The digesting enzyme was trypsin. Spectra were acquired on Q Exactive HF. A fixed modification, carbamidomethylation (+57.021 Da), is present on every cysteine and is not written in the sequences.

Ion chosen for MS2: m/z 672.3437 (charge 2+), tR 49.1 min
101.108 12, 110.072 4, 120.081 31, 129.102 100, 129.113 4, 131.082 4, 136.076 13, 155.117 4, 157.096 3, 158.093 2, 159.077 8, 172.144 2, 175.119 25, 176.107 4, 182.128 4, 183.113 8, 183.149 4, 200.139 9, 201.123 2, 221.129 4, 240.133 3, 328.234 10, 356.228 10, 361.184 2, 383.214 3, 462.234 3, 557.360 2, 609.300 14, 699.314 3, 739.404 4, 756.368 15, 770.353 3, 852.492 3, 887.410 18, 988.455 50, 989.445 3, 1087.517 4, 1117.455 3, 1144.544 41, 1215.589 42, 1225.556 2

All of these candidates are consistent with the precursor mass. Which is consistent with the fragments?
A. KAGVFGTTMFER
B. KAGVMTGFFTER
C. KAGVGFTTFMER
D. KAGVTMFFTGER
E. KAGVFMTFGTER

KAGVTMFFTGER, option D.

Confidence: 0.99
Explained peaks:
ion	m/z
a1	101.108
Imm-F	120.081
GV-CO internal	129.102
Imm-R	129.113
TG-CO internal	131.082
GV internal	157.096
y1-NH3	158.093
TG internal	159.077
a2	172.144
y1	175.119
b2-H2O	182.128
b2-NH3	183.113
b2	200.139
VT internal	201.123
b3-NH3	240.133
a4	328.234
b4	356.228
y3	361.184
y4	462.234
y5	609.300
y6	756.368
y7	887.410
y8	988.455
y9	1087.517
y10	1144.544
y11	1215.589